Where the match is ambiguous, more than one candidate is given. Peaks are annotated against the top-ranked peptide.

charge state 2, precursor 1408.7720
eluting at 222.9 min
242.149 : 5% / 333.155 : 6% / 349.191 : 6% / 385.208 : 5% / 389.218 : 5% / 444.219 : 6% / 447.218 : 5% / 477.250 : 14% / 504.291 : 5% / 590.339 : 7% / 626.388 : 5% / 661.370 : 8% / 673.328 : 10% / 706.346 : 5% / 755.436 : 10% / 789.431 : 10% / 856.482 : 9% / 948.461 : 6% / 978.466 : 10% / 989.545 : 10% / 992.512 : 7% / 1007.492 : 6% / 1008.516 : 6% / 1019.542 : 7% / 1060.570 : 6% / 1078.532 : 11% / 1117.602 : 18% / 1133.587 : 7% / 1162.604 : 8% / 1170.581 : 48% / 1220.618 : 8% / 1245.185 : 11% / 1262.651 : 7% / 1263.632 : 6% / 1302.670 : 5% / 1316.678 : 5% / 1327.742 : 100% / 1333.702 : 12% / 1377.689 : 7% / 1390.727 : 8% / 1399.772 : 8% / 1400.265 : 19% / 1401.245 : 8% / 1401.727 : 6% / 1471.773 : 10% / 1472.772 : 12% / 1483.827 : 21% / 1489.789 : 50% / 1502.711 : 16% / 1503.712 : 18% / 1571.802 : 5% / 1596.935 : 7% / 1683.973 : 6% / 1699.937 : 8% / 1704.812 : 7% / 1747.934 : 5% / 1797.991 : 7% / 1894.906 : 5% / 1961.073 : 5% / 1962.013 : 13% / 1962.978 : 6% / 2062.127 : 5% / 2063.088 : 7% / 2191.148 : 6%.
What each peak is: 349.191 is y(3) +AMK, 477.250 is y(4) +Q, 590.339 is y(5) +I, 661.370 is y(6) +A, 789.431 is y(7) +Q, 989.545 is y(9) +TV, 1060.570 is y(10) +A, 1117.602 is y(11) +G, 1327.742 is y(13) +PI, 1483.827 is y(15) +GV, 1596.935 is y(16) +L, 1797.991 is y(18) +NS, 1961.073 is y(19) +Y, 2062.127 is y(20) +T, 2191.148 is y(21) +E, 1245.185 is y(24)++ +GLK, 385.208 is b(4), 626.388 is b(6) +LK, 755.436 is b(7) +E, 856.482 is b(8) +T, 1019.542 is b(9) +Y, 1133.587 is b(10) +N, 1220.618 is b(11) +S, 1333.702 is b(12) +L, 1390.727 is b(13) +G, 1489.789 is b(14) +V, 1699.937 is b(16) +PI, 1316.678 is b(12)-NH3, 1471.773 is b(14)-H2O, 1472.772 is b(14)-NH3, 1399.772 is parent-H2O++, 1400.265 is parent-NH3++, 242.149 is int(IQ)
Best match: VLN(deam)GLKETYNSLGVPIGATVQAIQAMK (95%)
Mods: deamidation on N3; Formula: C125H210N32O39S; Calculated mass: 2815.5154 Da; Mass error: +5.0 ppm; Backbone bonds with an ion: 19 of 26; Observed mass: 2815.529 Da

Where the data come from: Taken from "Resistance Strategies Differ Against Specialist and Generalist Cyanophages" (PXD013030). Sample details: organism: Synechococcus; treatment: cyanophage infection. The digestion used trypsin. The instrument in this experiment was Q Exactive; ions were fragmented by HCD.